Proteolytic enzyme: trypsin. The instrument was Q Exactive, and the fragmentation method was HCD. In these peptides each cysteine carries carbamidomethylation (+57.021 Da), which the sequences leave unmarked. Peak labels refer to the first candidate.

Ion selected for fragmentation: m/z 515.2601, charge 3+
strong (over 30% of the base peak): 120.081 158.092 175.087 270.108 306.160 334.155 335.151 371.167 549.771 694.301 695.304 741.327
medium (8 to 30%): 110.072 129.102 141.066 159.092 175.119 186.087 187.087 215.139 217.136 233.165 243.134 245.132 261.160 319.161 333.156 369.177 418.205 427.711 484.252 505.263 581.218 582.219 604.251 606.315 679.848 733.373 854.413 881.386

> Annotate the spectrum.
175.119  y1
418.205  y3
741.327  y6
371.167  y6^2
854.413  y7
427.711  y7^2
484.252  y8^2
549.771  y9^2
606.315  y10^2
679.848  y11^2
186.087  b2
333.156  b3
158.092  a2
217.136  internal LM-CO
233.165  internal FL-CO
245.132  internal LM
261.160  internal FL
110.072  Imm-H
120.081  Imm-F

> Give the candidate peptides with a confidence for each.
NAFLMLLHADQDR
Chance of being right: 99%

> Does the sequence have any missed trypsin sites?
No missed cleavages.